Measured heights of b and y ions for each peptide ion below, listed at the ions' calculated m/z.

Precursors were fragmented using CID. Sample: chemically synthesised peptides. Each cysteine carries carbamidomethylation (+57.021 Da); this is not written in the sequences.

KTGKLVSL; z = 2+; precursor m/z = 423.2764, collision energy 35
717.4505:1000(y7) 415.2664:763(b4) 219.1339:263(y2) 616.4028:263(y6) 627.4188:263(b6)
357.7291:158(b7^2) 280.1943:79(y5^2) 559.3813:79(y5) 714.4509:79(b7) 308.7050:53(y6^2)
528.3504:53(b5) 287.1714:26(b3)

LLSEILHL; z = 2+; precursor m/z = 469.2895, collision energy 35
711.4036:1000(y6) 227.1754:340(b2) 403.7422:70(b7^2) 412.7475:50(y7^2) 495.3289:50(y4)
314.2074:40(b3) 356.2054:40(y6^2) 382.2449:40(y3) 624.3715:40(y5) 806.4771:40(b7)
824.4876:30(y7) 443.2500:20(b4)

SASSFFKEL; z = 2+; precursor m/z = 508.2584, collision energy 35
857.4404:1000(y7) 884.4149:910(b8) 536.3079:680(y4) 683.3763:430(y5) 389.2395:340(y3)
770.4083:320(y6) 442.7111:310(b8^2) 755.3723:310(b7) 480.2089:290(b5) 429.2238:240(y7^2)
159.0764:180(b2) 627.2773:170(b6) 246.1084:120(b3) 261.1445:120(y2) 333.1405:50(b4)
464.7424:30(y8^2) 342.1918:10(y5^2)

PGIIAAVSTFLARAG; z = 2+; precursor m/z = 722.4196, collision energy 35
822.4468:1000(y8) 735.4148:840(y7) 649.3850:630(b13^2) 684.9036:610(b14^2) 921.5153:560(y9)
622.3923:510(b7) 1063.5895:480(y11) 992.5524:470(y10) 709.4243:430(b8) 523.3239:390(b6)
634.3671:250(y6) 268.1656:180(b3) 452.2867:170(b5) 1176.6736:160(y12) 381.2496:140(b4)
487.2987:140(y5) 374.2146:130(y4) 1070.6245:120(b11) 957.5404:110(b10) 303.1775:80(y3)
1141.6616:60(b12) 645.3824:40(y13^2) 810.4720:40(b9) 532.2984:30(y11^2) 588.8404:30(y12^2)
496.7798:20(y10^2)

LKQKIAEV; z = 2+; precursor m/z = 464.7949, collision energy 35
406.2554:1000(b7^2) 687.4036:662(y6) 408.2529:353(y7^2) 242.1863:206(b2) 344.2054:162(y6^2)
682.4610:162(b6) 811.5036:132(b7) 370.2449:118(b3) 559.3450:103(y5) 611.4239:88(b5)
815.4985:88(y7) 247.1288:44(y2) 318.1660:44(y3) 498.3398:44(b4) 431.2500:29(y4)

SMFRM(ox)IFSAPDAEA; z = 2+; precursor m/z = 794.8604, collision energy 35
1087.5063:1000(b9) 750.3365:660(b13^2) 502.2144:560(y5) 929.4372:270(b7) 685.8241:240(y12^2)
1016.4692:180(b8) 573.2515:130(y6) 660.2835:90(y7) 782.3688:90(b6) 650.2966:50(b11^2)
807.3519:40(y8) 1370.6409:40(y12) 1299.5861:30(b11) 544.2568:20(b9^2) 592.7832:20(b10^2)
669.2847:20(b5) 612.2899:10(y11^2)

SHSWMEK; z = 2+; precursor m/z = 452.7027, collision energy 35
680.3073:1000(y5) 225.0982:550(b2) 409.1867:333(y6^2) 593.2752:267(y4) 758.2927:267(b6)
147.1128:100(y1) 276.1554:83(y2) 312.1302:67(b3) 629.2501:67(b5) 407.1959:50(y3)
498.2096:33(b4) 340.6573:17(y5^2)

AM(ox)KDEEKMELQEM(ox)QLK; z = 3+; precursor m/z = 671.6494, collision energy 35
897.9343:1000(y14^2) 833.8868:620(y13^2) 792.3920:300(y6) 905.4761:250(y7) 933.9177:190(b15^2)
776.3733:180(y12^2) 554.7361:170(b9^2) 647.3307:140(y10^2) 535.2908:130(y4) 1034.5187:130(y8)
583.2832:110(y9^2) 711.8520:110(y11^2) 877.3757:110(b14^2) 664.3334:100(y5) 739.8287:100(b12^2)
720.2869:90(b6) 848.3818:90(b7) 490.2148:80(b8^2) 611.2781:80(b10^2) 591.2443:70(b5)
1165.5592:60(y9) 462.2017:50(b4) 219.0798:40(b2) 388.2554:40(y3) 453.2417:40(y7^2)
260.1969:30(y2) 424.6945:30(b7^2) 675.3074:30(b11^2) 813.3464:30(b13^2) 971.4520:30(y15^2)
1108.4650:30(b9) 347.1747:20(b3) 396.6996:20(y6^2) 517.7630:20(y8^2) 979.4223:20(b8)
1221.5490:20(b10)

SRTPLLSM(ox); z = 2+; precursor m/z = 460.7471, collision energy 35
668.4090:1000(b6) 253.0853:700(y2) 755.4410:370(b7) 555.3250:260(b5) 166.0532:220(y1)
366.1693:220(y3) 442.2408:120(b4) 345.1881:100(b3) 576.3062:100(y5) 677.3538:60(y6)
244.1404:40(b2) 378.2242:40(b7^2) 417.2311:20(y7^2)

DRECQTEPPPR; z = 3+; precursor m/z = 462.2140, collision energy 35
233.6423:1000(y4^2) 466.2773:714(y4) 919.3574:464(b7) 395.6610:393(b6^2) 369.2245:357(y3)
272.1353:250(b2) 595.3198:179(y5) 689.2672:179(b5) 345.1372:107(b5^2) 790.3148:107(b6)
175.1190:71(y1) 348.6874:71(y6^2) 508.7087:71(b8^2) 696.3675:71(y6)

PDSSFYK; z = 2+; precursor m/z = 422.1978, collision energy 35
631.3086:1000(y5) 746.3356:780(y6) 213.0870:280(b2) 310.1761:120(y2) 534.2195:120(b5)
147.1128:110(y1) 544.2766:110(y4) 300.1190:90(b3) 697.2828:90(b6) 387.1510:80(b4)
457.2445:70(y3) 272.6419:20(y4^2) 373.6714:20(y6^2)

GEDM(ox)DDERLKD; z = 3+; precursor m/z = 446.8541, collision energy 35
576.7455:1000(y9^2) 330.6874:230(y5^2) 187.0713:60(b2) 679.1876:50(b6) 519.2321:40(y8^2)
388.2009:20(y6^2) 302.0983:10(b3)

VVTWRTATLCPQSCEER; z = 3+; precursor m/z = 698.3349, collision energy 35
905.3782:1000(y7) 947.9304:940(y15^2) 453.1927:610(y7^2) 533.2081:410(y8^2) 594.8134:290(b10^2)
1065.4088:270(y8) 1188.6194:260(b10) 680.2668:220(y5) 1028.5887:220(b9) 514.7980:170(b9^2)
640.2739:170(y10^2) 897.4065:120(y14^2) 589.7501:100(y9^2) 814.4570:100(b7) 915.5047:70(b8)
593.2348:60(y4) 804.3669:50(y13^2) 643.3397:40(b11^2) 726.3163:40(y12^2) 750.8850:40(b13^2)
808.3254:40(y6) 304.1616:30(y2) 458.2560:30(b8^2) 642.3722:30(b5) 707.3690:20(b12^2)
830.9003:20(b14^2) 959.9429:20(b16^2) 997.4645:20(y16^2) 300.1918:10(b3) 433.2041:10(y3)
486.2711:10(b4) 675.7925:10(y11^2) 743.4199:10(b6) 1178.4929:10(y9) 1279.5405:10(y10)

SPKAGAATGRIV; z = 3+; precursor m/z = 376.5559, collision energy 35
371.1981:1000(b9^2) 545.3406:230(y5) 444.2929:220(y4) 273.1739:120(y5^2) 292.1635:110(b7^2)
472.2878:100(y10^2) 520.8142:80(y11^2) 512.2827:70(b6) 616.3777:60(y6) 256.6450:50(b6^2)
342.6874:50(b8^2) 583.3198:50(b7) 313.1870:40(b3) 505.7907:40(b11^2) 308.6925:30(y6^2)
344.2110:30(y7^2) 441.2456:30(b5) 449.2487:30(b10^2) 185.0921:20(b2) 231.1703:20(y2)
118.0863:10(y1) 157.0972:10(b3^2) 384.2242:10(b4) 387.2714:10(y3)